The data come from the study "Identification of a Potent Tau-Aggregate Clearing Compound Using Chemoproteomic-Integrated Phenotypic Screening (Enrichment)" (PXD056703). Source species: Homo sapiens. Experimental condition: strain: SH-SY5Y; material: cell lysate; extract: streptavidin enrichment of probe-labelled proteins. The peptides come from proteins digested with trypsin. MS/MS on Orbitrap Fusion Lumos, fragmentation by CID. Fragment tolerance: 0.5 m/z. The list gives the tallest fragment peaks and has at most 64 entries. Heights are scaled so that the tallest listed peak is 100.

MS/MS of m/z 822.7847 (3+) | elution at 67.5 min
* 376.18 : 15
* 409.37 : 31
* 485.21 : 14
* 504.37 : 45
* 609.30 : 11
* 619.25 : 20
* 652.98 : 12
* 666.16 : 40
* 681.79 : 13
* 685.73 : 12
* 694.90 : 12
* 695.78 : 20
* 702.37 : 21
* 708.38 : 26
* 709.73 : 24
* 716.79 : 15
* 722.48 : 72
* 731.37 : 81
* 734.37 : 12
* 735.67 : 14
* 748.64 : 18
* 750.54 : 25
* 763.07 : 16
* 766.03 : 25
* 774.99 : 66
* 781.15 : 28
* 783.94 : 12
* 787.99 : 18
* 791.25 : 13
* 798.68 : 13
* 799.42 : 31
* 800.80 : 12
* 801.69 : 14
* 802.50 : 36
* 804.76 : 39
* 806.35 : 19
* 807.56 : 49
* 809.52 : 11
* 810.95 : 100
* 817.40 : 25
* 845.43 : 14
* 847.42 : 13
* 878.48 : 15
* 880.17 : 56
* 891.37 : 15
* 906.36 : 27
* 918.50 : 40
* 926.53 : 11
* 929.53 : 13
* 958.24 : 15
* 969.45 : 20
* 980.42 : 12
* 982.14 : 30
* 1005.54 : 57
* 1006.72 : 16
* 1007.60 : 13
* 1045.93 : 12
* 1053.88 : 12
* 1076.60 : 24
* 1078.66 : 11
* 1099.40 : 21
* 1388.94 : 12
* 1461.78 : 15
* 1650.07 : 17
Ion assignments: 731.37 (b15++), 722.48 (b15-H2O++), 774.99 (b16++), 1005.54 (y8), 880.17 (y17++), 504.37 (y3), 666.16 (y12++), 918.50 (y7), 799.42 (y6-H2O), 409.37 (y6++), 982.14 (b20++), 781.15 (y15++), 708.38 (b6), 817.40 (y6), 766.03 (b16-H2O++), 1076.60 (y9), 702.37 (y5-H2O), 1099.40 (y21++), 695.78 (b14++), 619.25 (y4), 1006.72 (y8 isotope), 376.18 (y1), 1461.78 (b15), 929.53 (y18++), 1045.93 (b22++), 694.90 (y13++), 1078.66 (b10)
Suggested sequence: IRPLEVPTTAGPASASTPTDGAK(tmt), 99%
Calculated mass: 2465.3329 Da | Precursor mass error: -0.2 ppm | Intensity explained: 54% | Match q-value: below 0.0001 | Protein: Proline-rich protein 12 (PRR12, Q9ULL5) | Neutral mass: 2465.332 Da | Residues the ladder does not order: I1-R2, P3-E5, P7-T8, T9-A10, P12-S14, P18-T19, G21-A22